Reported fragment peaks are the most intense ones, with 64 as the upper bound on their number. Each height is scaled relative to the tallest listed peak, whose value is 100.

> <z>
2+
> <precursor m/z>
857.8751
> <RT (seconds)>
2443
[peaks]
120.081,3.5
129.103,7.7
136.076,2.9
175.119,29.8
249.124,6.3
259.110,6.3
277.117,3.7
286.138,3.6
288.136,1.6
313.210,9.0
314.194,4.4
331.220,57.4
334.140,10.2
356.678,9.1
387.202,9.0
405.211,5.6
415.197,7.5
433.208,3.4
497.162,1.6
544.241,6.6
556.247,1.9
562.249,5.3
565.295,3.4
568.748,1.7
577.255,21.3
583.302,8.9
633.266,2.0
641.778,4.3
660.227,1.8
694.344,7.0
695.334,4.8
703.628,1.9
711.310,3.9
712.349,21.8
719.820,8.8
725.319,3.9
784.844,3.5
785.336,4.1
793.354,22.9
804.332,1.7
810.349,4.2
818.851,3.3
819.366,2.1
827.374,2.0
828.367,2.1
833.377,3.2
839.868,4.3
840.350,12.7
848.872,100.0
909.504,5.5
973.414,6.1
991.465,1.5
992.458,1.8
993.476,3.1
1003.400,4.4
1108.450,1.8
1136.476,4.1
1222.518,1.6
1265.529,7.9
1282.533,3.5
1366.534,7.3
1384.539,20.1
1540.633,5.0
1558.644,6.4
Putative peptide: EFGVEYYDEHDRR
ID confidence: high
Modifications: none
Elemental formula: C75H103N21O26
Calculated mass: 1713.7383 Da
Error: -1.6 ppm
Intensity explained: 82%
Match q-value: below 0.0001
Source protein: 3-isopropylmalate dehydratase large subunit (leuC, A0ABX6EH57)
Residues: 96-108
Neutral mass: 1713.736 Da
Residues the ladder does not order: H10-D11
Explained peaks:
120.081 imm. F
136.076 imm. Y
175.119 y1
249.124 a2
259.110 b2-H2O
277.117 b2
286.138 internal-GVE
313.210 y2-H2O
314.194 y2-NH3
331.220 y2
334.140 b3
405.211 a4
415.197 b4-H2O
433.208 b4
497.162 internal-DEHD
544.241 b5-H2O
562.249 b5
565.295 y4-H2O
577.255 y8++
583.302 y4
633.266 y9-NH3++
641.778 y9++
694.344 y5-H2O
711.310 y11-NH3++
712.349 y5
719.820 y11++
725.319 b6
784.844 y12-NH3++
793.354 y12++
810.349 y6-NH3
827.374 y6
848.872 precursor-H2O++
973.414 y7-NH3
1003.400 b8
1136.476 y8-NH3
1265.529 y9-NH3
1282.533 y9
1366.534 b11-H2O
1384.539 b11
1540.633 b12

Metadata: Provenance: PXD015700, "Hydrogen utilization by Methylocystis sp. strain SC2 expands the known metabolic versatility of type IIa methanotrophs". The sample was sourced from Methylocystis hydrogenophila. Experimental condition: strain: SC2; material: cells. Enzyme used for proteolysis: trypsin. Which instrument? Q Exactive.